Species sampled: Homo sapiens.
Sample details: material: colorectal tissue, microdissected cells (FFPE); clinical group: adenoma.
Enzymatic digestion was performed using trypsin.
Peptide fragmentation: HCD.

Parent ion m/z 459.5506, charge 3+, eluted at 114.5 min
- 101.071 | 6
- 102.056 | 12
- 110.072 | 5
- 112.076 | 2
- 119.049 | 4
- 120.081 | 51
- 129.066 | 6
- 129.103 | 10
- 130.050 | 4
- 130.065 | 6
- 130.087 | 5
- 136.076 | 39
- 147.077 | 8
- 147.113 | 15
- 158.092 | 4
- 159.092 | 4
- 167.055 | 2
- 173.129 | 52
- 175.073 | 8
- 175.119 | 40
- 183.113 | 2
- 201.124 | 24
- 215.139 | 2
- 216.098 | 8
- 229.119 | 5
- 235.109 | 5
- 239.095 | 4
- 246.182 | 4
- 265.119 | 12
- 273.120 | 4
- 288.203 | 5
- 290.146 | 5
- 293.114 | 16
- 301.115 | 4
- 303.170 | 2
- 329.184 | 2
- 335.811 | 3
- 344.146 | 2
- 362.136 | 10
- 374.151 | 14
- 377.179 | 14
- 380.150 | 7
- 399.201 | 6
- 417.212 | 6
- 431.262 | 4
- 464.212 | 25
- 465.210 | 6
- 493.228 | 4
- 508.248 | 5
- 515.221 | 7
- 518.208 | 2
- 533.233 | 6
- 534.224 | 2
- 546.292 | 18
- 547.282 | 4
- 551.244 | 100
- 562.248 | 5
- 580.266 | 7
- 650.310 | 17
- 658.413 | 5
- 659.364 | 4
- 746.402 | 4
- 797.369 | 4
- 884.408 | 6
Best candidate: SLYESFVSSSDR
Confidence in the match: 99%
Competing matches: none
Modified residues: none
Molecular formula: C59H89N15O23
Error: +3.2 ppm
Explained intensity: 70%
Backbone bonds with an ion: 9 of 11
Protein: Negative elongation factor E (NELFE, P18615)
Protein positions: 131-142
Protein's organism: Homo sapiens
Precursor neutral mass: 1375.630 Da
Order not fixed by the main ion series: S1-L2, Y3-E4
Fragment matches: 102.056 imm. E; 120.081 imm. F; 136.076 imm. Y; 147.077 int SS-CO; 158.092 y1-NH3; 173.129 a2; 175.073 int SS; 175.119 y1; 183.113 b2-H2O; 201.124 b2; 235.109 int SF; 265.119 int YE-CO; 273.120 y2-NH3; 290.146 y2; 293.114 int YE; 377.179 y3; 399.201 y7²⁺; 464.212 y4; 493.228 b4; 533.233 y5-H2O; 534.224 y5-NH3; 551.244 y5; 562.248 b5-H2O; 580.266 b5; 650.310 y6; 797.369 y7; 884.408 y8